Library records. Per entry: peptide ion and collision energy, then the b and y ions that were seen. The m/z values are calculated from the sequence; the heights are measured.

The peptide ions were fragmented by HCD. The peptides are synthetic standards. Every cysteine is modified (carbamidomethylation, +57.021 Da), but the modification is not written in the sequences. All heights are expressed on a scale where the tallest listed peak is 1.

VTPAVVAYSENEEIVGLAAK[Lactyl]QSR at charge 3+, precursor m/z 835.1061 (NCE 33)
902.505:1.00 = y8+
732.400:0.54 = y6+
1001.574:0.53 = y9+
661.363:0.51 = y5+
590.326:0.24 = y4+
845.484:0.18 = y7+
468.282:0.16 = b5+
390.210:0.15 = y3+
1114.658:0.13 = y10+
175.119:0.13 = y1+
567.350:0.13 = b6+
262.151:0.12 = y2+
369.213:0.10 = b4+
201.123:0.09 = b2+
1389.653:0.08 = b13+
638.387:0.07 = b7+
801.451:0.07 = b8+
1243.700:0.04 = y11+
1260.611:0.03 = b12+
366.704:0.03 = y6++
1486.786:0.02 = y13+
1502.737:0.02 = b14+
331.185:0.02 = y5++
295.666:0.01 = y4++
1372.743:0.01 = y12+
298.176:0.01 = b3+
888.483:0.01 = b9+
501.291:0.01 = y9++

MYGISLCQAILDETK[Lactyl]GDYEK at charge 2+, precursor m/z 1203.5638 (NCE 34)
352.133:1.00 = b3+
1269.584:0.56 = y10+
1156.500:0.53 = y9+
295.111:0.43 = b2+
611.267:0.40 = y5+
1041.474:0.37 = y8+
1453.706:0.36 = y12+
1382.669:0.34 = y11+
811.383:0.32 = y6+
439.219:0.25 = y3+
912.431:0.22 = y7+
147.113:0.18 = y1+
554.246:0.15 = y4+
276.155:0.11 = y2+
1581.764:0.11 = y13+

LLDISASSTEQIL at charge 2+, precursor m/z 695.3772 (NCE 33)
342.202:1.00 = b3+
227.175:0.43 = b2+
245.186:0.36 = y2+
613.356:0.20 = b6+
132.102:0.19 = y1+
700.388:0.15 = b7+
455.286:0.13 = b4+
1145.568:0.11 = b11+
542.318:0.10 = b5+
1017.510:0.08 = b10+
888.467:0.05 = b9+
787.420:0.04 = b8+
373.245:0.04 = y3+

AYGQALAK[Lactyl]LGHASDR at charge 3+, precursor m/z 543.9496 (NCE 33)
642.295:1.00 = y6+
755.379:0.79 = y7+
1026.533:0.67 = y9+
513.770:0.44 = y9++
955.496:0.42 = y8+
605.831:0.42 = y11++
570.312:0.39 = y10++
235.108:0.37 = b2+
175.119:0.33 = y1+
698.371:0.32 = y13++
585.274:0.26 = y5+
478.251:0.24 = y8++
448.215:0.23 = y4+
1139.617:0.17 = y10+
1210.654:0.16 = y11+
377.178:0.13 = y3+
378.193:0.08 = y7++
293.141:0.05 = y5++
292.129:0.05 = b3+
321.651:0.04 = y6++
420.188:0.04 = b4+
491.225:0.03 = b5+
669.860:0.02 = y12++
290.146:0.02 = y2+
779.902:0.02 = y14++

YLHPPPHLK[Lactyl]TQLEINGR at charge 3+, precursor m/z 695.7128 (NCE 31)
836.462:1.00 = y14++
414.214:0.50 = b3+
175.119:0.42 = y1+
787.936:0.35 = y13++
930.500:0.30 = y8+
739.410:0.24 = y12++
701.394:0.18 = y6+
277.155:0.15 = b2+
588.310:0.14 = y5+
690.883:0.14 = y11++
829.453:0.12 = y7+
459.267:0.11 = y4+
1130.616:0.10 = y9+
904.992:0.09 = y15++
346.183:0.08 = y3+
578.319:0.08 = b9++
232.140:0.06 = y2+
692.872:0.06 = b11++
421.719:0.05 = b7++
842.431:0.04 = b7+
1243.700:0.04 = y10+
1477.812:0.03 = y12+
628.843:0.03 = b10++
622.354:0.02 = y10++
955.515:0.01 = b8+
1256.679:0.01 = b10+
1155.631:0.01 = b9+

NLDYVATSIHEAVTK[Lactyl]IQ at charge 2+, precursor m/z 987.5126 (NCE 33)
228.134:1.00 = b2+
147.076:0.64 = y1+
260.160:0.64 = y2+
343.161:0.60 = b3+
506.225:0.31 = b4+
1243.595:0.15 = b11+
1314.632:0.14 = b12+
777.378:0.13 = b7+
605.293:0.11 = b5+
1413.701:0.11 = b13+
997.531:0.10 = y8+
1514.749:0.10 = b14+

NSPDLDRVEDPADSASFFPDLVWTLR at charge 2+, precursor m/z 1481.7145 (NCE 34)
1141.512:1.00 = b10+
787.482:0.41 = y6+
1821.917:0.36 = y16+
1538.800:0.24 = y13+
1424.629:0.17 = b13+
1161.082:0.09 = y20++
175.119:0.09 = y1+
1275.137:0.08 = y22++
1026.485:0.06 = b9+
999.562:0.05 = y8+
798.374:0.04 = b7+
1146.631:0.04 = y9+
575.330:0.03 = y4+
1293.699:0.03 = y10+
1451.768:0.03 = y12+
1653.827:0.03 = y14+
389.251:0.02 = y3+
1380.731:0.02 = y11+
288.203:0.02 = y2+
897.442:0.02 = b8+
674.398:0.02 = y5+

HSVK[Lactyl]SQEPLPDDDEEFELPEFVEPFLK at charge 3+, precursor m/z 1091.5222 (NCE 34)
1105.593:1.00 = y9+
504.318:0.82 = y4+
1078.553:0.74 = b9+
868.416:0.57 = b7+
524.283:0.24 = b4+
879.497:0.18 = y7+
1218.677:0.16 = y10+
739.373:0.16 = b6+
633.361:0.15 = y5+
260.197:0.13 = y2+
553.300:0.12 = y9++
225.098:0.10 = b2+
732.429:0.10 = y6+
1347.719:0.10 = y11+
147.113:0.08 = y1+
1494.788:0.07 = y12+
324.167:0.07 = b3+
611.315:0.07 = b5+
1008.540:0.07 = y8+
407.265:0.06 = y3+
965.469:0.06 = b8+
1290.632:0.03 = b11+
1649.729:0.03 = b14+
1405.659:0.03 = b12+
1778.771:0.03 = b15+
306.161:0.02 = b5++
1520.686:0.02 = b13+
434.712:0.02 = b7++
609.842:0.02 = y10++
1623.830:0.02 = y13+
889.889:0.01 = b15++
539.780:0.01 = b9++

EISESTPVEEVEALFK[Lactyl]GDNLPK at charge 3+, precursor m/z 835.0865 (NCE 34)
244.166:1.00 = y2+
643.341:0.58 = y6+
990.525:0.55 = y8+
843.457:0.46 = y7+
147.113:0.27 = y1+
1103.609:0.26 = y9+
1174.647:0.23 = y10+
471.293:0.18 = y4+
1101.495:0.16 = b10+
1303.689:0.15 = y11+
243.134:0.14 = b2+
647.288:0.11 = b6+
495.766:0.10 = y8++
330.166:0.09 = b3+
586.320:0.09 = y5+
422.232:0.08 = y7++